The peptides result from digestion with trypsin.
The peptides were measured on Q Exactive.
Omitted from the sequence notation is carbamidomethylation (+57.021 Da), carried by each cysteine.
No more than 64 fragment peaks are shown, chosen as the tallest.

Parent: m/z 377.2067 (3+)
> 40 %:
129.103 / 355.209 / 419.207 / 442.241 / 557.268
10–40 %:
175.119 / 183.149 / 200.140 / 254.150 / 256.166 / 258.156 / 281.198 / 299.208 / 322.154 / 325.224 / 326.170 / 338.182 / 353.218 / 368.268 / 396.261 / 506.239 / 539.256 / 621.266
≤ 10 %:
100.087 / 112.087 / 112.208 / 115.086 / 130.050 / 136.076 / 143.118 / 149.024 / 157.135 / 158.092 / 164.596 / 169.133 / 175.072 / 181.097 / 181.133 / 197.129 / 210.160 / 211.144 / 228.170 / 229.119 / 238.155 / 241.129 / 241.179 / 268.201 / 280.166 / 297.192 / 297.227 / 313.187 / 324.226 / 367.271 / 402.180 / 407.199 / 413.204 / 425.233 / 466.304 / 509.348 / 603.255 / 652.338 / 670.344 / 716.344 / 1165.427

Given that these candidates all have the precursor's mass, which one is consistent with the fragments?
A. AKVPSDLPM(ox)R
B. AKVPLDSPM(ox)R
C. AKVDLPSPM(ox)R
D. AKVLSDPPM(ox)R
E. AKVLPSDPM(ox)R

B = AKVPLDSPM(ox)R. Totals of matched b and y ions: 6 for A, 9 for B, 6 for C, 5 for D and 7 for E.

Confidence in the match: high, 99%
Ions assigned: 112.087: R-NH3 immonium, 158.092: y1-NH3, 175.119: y1, 200.140: b2, 258.156: y2-CH4SO, 281.198: b3-H2O, 299.208: b3, 322.154: y2, 325.224: internal-KVP, 326.170: internal-PLD, 355.209: y3-CH4SO, 368.268: a4, 396.261: b4, 402.180: y3-NH3, 407.199: y7-H2O^2+, 413.204: internal-PLDS, 419.207: y3, 442.241: y4-CH4SO, 506.239: y4, 509.348: b5, 557.268: y5-CH4SO, 603.255: y5-H2O, 621.266: y5, 716.344: y6-H2O